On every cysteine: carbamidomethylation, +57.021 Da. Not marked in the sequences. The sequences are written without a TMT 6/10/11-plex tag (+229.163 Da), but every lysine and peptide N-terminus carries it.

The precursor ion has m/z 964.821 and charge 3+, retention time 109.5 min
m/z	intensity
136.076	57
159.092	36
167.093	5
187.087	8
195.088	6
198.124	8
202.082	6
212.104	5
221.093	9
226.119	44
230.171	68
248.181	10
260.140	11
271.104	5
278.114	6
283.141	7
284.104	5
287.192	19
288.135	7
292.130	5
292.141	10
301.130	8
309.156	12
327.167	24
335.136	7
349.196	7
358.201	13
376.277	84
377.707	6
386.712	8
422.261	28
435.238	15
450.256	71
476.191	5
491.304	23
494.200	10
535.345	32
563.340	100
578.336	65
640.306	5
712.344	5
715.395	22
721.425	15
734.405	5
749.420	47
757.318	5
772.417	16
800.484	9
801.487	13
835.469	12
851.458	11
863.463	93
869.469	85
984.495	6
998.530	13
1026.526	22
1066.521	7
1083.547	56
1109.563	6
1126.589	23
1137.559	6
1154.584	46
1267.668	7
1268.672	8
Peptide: GYIWNYGAIPQTWEDPGHSDK
ID confidence: 99%
Modified residues: only the fixed ones | Calculated monoisotopic mass: 2891.4284 Da | Backbone bonds with an ion: 16 of 20 | Protein: Inorganic pyrophosphatase (Ppa1, Q9D819) | Residues: 89-109 | Neutral mass: 2891.441 Da
Ion assignments:
136.076	57	Imm-Y
159.092	36	Imm-W
167.093	5	internal-GH-28
187.087	8	none
195.088	6	internal-GH
198.124	8	internal-PQ-28
202.082	6	none
212.104	5	none
221.093	9	internal-YG
226.119	44	internal-PQ
230.171	68	cleaved tag
248.181	10	none
260.140	11	internal-TW-28
271.104	5	none
278.114	6	internal-NY
283.141	7	none
284.104	5	none
287.192	19	b(1)
288.135	7	internal-TW
292.130	5	internal-YGA
292.141	10	internal-PGH
301.130	8	internal-WN
309.156	12	internal-PQT-18
327.167	24	internal-PQT
335.136	7	internal-NYG
349.196	7	y(4)-18^2
358.201	13	y(4)^2
376.277	84	y(1)
377.707	6	y(5)-18^2
386.712	8	y(5)^2
422.261	28	a(2)
435.238	15	y(6)^2
450.256	71	b(2)
476.191	5	none
491.304	23	y(2)
494.200	10	internal-PGHSD
535.345	32	a(3)
563.340	100	b(3)
578.336	65	y(3)
640.306	5	none
712.344	5	none
715.395	22	y(4)
721.425	15	a(4)
734.405	5	none
749.420	47	b(4)
757.318	5	internal-PQTWED
772.417	16	y(5)
800.484	9	none
801.487	13	none
835.469	12	a(5)
851.458	11	y(6)-18
863.463	93	b(5)
869.469	85	y(6)
984.495	6	y(7)
998.530	13	a(6)
1026.526	22	b(6)
1066.521	7	b(7)-17
1083.547	56	b(7)
1109.563	6	none
1126.589	23	a(8)
1137.559	6	b(8)-17
1154.584	46	b(8)
1267.668	7	b(9)
1268.672	8	b(9)+i

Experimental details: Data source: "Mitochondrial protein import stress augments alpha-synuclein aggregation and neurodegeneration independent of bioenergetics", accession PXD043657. Species of origin: Mus musculus. Sample details: material: spinal cord, Triton X-100 insoluble fraction; extract: 0.5% Triton X-100 insoluble fraction. The digestion used trypsin. Acquisition instrument: Orbitrap Fusion Lumos.